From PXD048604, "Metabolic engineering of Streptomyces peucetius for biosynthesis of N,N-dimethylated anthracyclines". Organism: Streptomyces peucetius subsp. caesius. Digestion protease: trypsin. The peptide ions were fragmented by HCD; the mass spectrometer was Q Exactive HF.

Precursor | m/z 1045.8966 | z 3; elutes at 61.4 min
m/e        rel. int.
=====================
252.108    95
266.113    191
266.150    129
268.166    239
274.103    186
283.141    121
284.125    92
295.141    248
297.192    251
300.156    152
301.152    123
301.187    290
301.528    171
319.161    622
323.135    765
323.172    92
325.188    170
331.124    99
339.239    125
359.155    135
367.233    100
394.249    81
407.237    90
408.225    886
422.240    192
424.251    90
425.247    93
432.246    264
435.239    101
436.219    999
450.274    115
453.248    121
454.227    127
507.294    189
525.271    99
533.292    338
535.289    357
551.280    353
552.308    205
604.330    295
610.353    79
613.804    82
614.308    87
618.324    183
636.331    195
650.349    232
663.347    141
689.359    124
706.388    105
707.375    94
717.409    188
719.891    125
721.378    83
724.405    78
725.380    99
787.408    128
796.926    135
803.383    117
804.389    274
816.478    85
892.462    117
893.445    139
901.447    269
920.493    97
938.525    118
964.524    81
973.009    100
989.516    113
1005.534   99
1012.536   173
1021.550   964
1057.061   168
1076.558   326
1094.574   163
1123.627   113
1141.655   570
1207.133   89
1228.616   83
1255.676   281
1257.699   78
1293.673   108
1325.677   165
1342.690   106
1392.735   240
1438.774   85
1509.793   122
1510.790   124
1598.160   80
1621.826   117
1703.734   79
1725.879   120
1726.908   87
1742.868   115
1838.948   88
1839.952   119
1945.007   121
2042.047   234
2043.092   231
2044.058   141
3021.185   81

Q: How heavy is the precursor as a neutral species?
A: The value is 3134.668 Da, the product of (m/z − 1.00728) and 3.

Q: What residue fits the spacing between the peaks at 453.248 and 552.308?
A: Gap 99.060: valine (V), residue mass 99.068.

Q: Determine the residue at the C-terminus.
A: Lysine (K).

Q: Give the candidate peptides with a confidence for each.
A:
1. QGPGLVTAADIAPPAGVEVHNPDLVLATLN(deam)GK (confidence 90%)

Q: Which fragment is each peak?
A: y3+ (319.161); y4+ (432.246); y5+ (533.292); y6+ (604.330); y7+ (717.409); y8+ (816.478); y11+ (1141.655); y12+ (1255.676); y13+ (1392.735); y19+ (1945.007); y19++ (973.009); y20++ (1021.550); y21++ (1057.061); b3+ (283.141); b5+ (453.248); b6+ (552.308); b8+ (724.405); b12+ (1094.574); y3-H2O+ (301.152); y11-H2O+ (1123.627); y19-NH3++ (964.524); y20-H2O++ (1012.536); b3-NH3+ (266.113); b4-NH3+ (323.135); b5-H2O+ (435.239); b5-NH3+ (436.219); b6-NH3+ (535.289); b7-NH3+ (636.331); b8-H2O+ (706.388); b8-NH3+ (707.375); b10-H2O+ (892.462); b10-NH3+ (893.445); b11-H2O+ (1005.534); b12-H2O+ (1076.558); b15-NH3+ (1342.690); b19-NH3+ (1726.908); b21-NH3++ (989.516); b27-NH3++ (1293.673); a5+ (425.247); HN internal (252.108); APP internal (266.150); PGL internal (268.166); ADI internal (300.156); PPAG internal (323.172); GPGL internal (325.188); TAAD internal (359.155); PGLV internal (367.233); PPAGV internal (422.240); PAGVE internal (454.227); PPAGVE internal (551.280)

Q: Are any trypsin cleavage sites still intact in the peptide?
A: Zero missed sites.

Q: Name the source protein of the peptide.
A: DNA-directed RNA polymerase subunit alpha (rpoA, A0ABY6IA33), residues 100 to 131.

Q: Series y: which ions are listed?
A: y3, y4, y5, y6, y7, y8, y11, y12, y13, y19, y20 and y21.